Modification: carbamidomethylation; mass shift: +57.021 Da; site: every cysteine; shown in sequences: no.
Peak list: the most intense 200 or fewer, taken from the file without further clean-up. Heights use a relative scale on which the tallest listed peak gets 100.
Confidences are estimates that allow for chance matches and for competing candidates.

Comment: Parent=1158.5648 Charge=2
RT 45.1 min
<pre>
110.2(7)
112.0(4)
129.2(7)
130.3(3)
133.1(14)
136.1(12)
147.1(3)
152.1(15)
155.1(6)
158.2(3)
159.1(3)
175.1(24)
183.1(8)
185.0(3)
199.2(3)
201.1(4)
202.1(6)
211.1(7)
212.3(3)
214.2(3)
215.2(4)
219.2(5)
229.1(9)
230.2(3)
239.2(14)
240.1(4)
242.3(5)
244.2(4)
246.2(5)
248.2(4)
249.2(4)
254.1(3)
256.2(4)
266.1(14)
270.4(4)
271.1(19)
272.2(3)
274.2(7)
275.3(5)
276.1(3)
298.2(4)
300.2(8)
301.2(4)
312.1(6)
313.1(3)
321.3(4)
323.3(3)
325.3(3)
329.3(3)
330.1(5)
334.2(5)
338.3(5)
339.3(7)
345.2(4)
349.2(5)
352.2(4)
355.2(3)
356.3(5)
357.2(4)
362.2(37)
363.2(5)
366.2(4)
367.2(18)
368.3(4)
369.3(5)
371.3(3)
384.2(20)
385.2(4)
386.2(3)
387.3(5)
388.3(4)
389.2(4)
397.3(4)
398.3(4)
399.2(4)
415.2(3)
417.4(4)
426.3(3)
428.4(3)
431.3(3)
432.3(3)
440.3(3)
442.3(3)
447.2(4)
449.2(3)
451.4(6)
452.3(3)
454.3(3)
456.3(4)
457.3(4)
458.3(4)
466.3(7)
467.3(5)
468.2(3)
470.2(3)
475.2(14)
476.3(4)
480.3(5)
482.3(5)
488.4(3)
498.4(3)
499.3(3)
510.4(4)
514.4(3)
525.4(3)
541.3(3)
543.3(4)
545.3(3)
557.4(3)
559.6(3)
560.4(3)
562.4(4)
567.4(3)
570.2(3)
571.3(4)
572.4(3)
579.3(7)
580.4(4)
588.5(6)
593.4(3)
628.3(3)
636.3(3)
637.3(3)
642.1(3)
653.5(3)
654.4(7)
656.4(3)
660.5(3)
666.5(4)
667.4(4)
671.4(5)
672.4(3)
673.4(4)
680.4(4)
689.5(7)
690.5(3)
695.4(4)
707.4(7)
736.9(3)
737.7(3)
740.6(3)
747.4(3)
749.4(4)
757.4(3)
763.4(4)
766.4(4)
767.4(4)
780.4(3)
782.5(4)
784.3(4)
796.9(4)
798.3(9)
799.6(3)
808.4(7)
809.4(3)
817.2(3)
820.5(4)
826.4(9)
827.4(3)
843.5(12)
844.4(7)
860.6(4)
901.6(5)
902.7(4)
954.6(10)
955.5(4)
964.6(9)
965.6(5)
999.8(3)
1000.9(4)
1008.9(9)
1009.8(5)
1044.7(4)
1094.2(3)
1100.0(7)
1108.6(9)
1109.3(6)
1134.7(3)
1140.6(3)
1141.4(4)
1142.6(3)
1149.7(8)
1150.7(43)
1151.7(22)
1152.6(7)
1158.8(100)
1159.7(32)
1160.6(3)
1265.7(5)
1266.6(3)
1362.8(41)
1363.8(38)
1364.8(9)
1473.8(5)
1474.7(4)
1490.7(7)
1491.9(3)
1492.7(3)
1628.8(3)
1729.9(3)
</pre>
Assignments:
m/z 175.1: y(1) +R
m/z 338.3: y(2) +Y
m/z 466.3: y(3) +Q
m/z 579.3: y(4) +I
m/z 707.4: y(5) +Q
m/z 820.5: y(6) +I
m/z 964.6: y(8) +GS
m/z 1150.7: y(9) +W
m/z 1265.7: y(10) +D
m/z 1362.8: y(11) +P
m/z 1490.7: y(12) +Q
m/z 202.1: b(2) +SN
m/z 362.2: b(3) +C
m/z 475.2: b(4) +L
m/z 588.5: b(5) +I
m/z 826.4: b(7) +TH
m/z 954.6: b(8) +Q
m/z 158.2: y(1)-17
m/z 449.2: y(3)-17
m/z 1473.8: y(12)-17
m/z 185.0: b(2)-17
m/z 345.2: b(3)-17
m/z 457.3: b(4)-18
m/z 571.3: b(5)-17
m/z 671.4: b(6)-18
m/z 808.4: b(7)-18
m/z 334.2: a(3)
m/z 447.2: a(4)
m/z 798.3: a(7)
m/z 1149.7: precursor-18^2
m/z 110.2: imm. H
m/z 136.1: imm. Y
m/z 159.1: imm. W
m/z 363.2: b(3) isotope
m/z 476.3: b(4) isotope
m/z 827.4: b(7) isotope
m/z 955.5: b(8) isotope
m/z 965.6: y(8) isotope
m/z 1151.7: y(9) isotope
m/z 1266.6: y(10) isotope
m/z 1363.8: y(11) isotope
m/z 1474.7: y(12)-17 isotope
m/z 1491.9: y(12) isotope
Best candidate: SNCLITHQPDWGSIQIQYR (0.50) or SNCLITHQPDWGSLQIQYR (0.50)

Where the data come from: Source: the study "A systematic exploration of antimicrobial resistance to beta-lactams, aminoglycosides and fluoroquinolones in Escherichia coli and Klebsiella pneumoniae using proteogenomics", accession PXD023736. Sample: Escherichia coli. Sample details: material: cell pellet; medium: Mueller-Hinton II broth; time: overnight culture. enzyme=trypsin. Instrument: Orbitrap Fusion Lumos, HCD. The fragment scans are low resolution (about ±0.5 m/z).